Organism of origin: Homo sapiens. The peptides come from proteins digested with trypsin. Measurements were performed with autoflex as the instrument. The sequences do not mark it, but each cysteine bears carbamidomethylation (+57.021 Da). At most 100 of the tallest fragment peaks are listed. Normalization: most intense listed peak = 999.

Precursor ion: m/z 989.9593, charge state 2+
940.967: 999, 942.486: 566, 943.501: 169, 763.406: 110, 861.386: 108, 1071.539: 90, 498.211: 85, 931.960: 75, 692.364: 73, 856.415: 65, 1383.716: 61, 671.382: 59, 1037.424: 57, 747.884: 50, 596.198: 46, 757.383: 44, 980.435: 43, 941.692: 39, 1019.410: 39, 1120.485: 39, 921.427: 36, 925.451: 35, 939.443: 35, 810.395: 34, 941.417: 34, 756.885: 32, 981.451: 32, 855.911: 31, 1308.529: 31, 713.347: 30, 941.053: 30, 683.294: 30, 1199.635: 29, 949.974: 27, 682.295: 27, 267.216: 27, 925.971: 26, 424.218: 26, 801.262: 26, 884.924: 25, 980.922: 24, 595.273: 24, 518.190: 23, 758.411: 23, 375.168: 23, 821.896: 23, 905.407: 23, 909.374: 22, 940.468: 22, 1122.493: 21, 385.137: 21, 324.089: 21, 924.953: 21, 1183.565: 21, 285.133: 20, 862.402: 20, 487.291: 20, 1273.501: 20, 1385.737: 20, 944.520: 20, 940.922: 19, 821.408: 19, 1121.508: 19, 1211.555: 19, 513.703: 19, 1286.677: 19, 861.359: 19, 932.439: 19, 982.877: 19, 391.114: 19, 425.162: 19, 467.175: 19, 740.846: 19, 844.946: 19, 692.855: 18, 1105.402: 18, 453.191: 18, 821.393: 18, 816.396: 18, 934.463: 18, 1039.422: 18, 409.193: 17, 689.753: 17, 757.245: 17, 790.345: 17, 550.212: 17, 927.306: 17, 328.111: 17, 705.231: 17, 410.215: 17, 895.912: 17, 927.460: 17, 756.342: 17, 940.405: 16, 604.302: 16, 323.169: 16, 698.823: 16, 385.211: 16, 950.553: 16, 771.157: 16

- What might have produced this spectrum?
  LGS[+79.9663]EEPSKEPSSPSAQLR
Est. probability: 0.99

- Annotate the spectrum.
  y4 487.291, y6 +PS 671.382, y7 +S 758.411, y9 +PS 942.486, y10 +E 1071.539, y11 +K 1199.635, y12 +S 1286.677, y13 +P 1383.716, y13(2+) 692.364, y14(2+) +E 756.885, y15(2+) +E 821.408, b5 596.198, b9 1037.424, b12 +PSS 1308.529, y14-18(2+) 747.884, y16-98(2+) 855.911, y16-18(2+) 895.912, b5-98 498.211, b6-98 595.273, b7-98 682.295, b8-98 810.395, b9-98 939.443, b9-18 1019.410, precursor-98(2+) 940.967, precursor-17(2+) 981.451, y14(2+) 13C 757.383